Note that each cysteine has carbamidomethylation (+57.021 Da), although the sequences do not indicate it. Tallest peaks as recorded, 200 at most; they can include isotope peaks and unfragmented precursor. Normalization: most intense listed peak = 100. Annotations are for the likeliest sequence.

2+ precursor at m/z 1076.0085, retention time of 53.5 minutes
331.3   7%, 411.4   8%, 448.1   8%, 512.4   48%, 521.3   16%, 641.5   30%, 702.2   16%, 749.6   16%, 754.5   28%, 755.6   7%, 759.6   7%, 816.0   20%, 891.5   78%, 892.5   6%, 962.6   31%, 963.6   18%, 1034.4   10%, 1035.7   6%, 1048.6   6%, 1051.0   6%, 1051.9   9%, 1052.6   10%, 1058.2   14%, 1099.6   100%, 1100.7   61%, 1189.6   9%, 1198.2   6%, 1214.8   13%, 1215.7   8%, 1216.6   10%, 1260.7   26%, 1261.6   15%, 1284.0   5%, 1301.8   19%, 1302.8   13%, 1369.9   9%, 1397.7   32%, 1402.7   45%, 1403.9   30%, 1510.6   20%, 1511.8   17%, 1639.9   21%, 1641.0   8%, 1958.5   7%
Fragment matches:
512.4 → y4+
641.5 → y5+ +E
754.5 → y6+ +L
891.5 → y7+ +H
962.6 → y8+ +A
1099.6 → y9+ +H
1214.8 → y10+ +D
1301.8 → y11+ +S
1402.7 → y12+ +T
702.2 → y12++
759.6 → y13++ +D
816.0 → y14++ +L
521.3 → b4+
749.6 → b6+ +LD
1052.6 → b9+ +TSD
1189.6 → b10+ +H
1260.7 → b11+ +A
1397.7 → b12+ +H
1510.6 → b13+ +L
1639.9 → b14+ +E
1034.4 → b9-H2O+
755.6 → y6+ M+1
892.5 → y7+ M+1
963.6 → y8+ M+1
1100.7 → y9+ M+1
1215.7 → y10+ M+1
1261.6 → b11+ M+1
1302.8 → y11+ M+1
1511.8 → b13+ M+1
1641.0 → b14+ M+1
Likeliest peptide: YEIDLDTSDHAHLEHISR
Match confidence: very high, 99%
Formula: C92H139N27O33 | Precursor error: -0.2 ppm | Share of listed intensity explained: 85% | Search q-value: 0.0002 | Order not shown by the fragments: Y1-D4, H15-R18

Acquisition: The peptides result from digestion with trypsin. Low-resolution MS/MS; allow 0.5 m/z on fragment masses.